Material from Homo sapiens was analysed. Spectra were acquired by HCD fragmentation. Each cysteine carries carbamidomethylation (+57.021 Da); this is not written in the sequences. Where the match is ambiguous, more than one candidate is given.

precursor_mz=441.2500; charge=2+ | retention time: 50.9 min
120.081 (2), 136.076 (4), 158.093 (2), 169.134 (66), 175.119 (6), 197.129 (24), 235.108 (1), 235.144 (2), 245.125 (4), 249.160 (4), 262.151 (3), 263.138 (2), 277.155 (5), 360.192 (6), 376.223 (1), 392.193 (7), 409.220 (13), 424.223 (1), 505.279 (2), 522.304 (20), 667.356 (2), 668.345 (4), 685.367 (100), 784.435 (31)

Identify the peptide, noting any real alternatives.
PVYLFSR [high]

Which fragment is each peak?
120.081 (immonium F), 136.076 (immonium Y), 158.093 (y1-NH3), 169.134 (a2), 175.119 (y1), 197.129 (b2), 235.108 (internal FS), 235.144 (internal VY-CO), 245.125 (y2-NH3), 249.160 (internal YL-CO), 262.151 (y2), 263.138 (internal VY), 277.155 (internal YL), 360.192 (b3), 376.223 (internal VYL), 392.193 (y3-NH3), 409.220 (y3), 424.223 (internal YLF), 505.279 (y4-NH3), 522.304 (y4), 667.356 (y5-H2O), 668.345 (y5-NH3), 685.367 (y5), 784.435 (y6)

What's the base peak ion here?
m/z 685.367 is y5: the last 5 residues (YLFSR), charge 1+.

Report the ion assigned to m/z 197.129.
m/z 197.129, ion b2, the first 2 residues (PV), charge 1+.